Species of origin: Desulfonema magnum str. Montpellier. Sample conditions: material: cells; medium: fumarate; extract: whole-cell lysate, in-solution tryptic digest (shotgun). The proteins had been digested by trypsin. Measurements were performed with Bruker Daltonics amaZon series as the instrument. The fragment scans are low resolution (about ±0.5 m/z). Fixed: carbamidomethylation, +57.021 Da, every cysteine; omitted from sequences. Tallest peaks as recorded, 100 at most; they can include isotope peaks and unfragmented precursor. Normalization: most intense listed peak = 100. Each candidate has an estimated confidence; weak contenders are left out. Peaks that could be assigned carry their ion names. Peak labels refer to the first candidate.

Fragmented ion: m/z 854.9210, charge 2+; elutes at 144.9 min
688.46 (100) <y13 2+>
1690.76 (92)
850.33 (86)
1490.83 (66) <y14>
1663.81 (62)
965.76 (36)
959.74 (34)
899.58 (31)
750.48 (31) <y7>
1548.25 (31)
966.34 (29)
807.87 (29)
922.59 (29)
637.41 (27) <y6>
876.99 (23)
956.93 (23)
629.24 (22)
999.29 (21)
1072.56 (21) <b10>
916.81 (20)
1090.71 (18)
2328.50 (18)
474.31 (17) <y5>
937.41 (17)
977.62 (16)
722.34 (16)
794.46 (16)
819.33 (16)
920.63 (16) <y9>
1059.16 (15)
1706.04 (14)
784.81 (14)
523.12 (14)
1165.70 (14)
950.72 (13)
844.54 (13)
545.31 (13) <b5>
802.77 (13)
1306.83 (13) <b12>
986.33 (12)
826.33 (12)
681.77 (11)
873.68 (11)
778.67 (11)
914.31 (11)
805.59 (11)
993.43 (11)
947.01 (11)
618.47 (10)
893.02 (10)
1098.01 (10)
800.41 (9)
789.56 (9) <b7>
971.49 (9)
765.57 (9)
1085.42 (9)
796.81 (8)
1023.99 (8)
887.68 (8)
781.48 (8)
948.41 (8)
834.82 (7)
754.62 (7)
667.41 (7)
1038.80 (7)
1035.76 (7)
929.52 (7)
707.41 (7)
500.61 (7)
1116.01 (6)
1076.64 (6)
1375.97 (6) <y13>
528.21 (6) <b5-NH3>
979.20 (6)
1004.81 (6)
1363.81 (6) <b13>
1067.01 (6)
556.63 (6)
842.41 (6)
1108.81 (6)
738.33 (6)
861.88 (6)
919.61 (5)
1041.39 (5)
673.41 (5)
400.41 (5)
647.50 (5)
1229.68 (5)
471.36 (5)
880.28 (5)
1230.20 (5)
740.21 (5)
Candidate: AFDPNPFGLIYAGAQK, 99%
Molecular formula: C81H117N19O22
Backbone bonds with an ion: 9 of 15
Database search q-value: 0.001
Source protein: Phosphoserine aminotransferase (serC, A0A975BW58)
Residues: 182-197
Taxon: Desulfonema magnum
Stretches of unproven order: A1-F2, P4-N5, P6-F7, G8-L9, A14-K16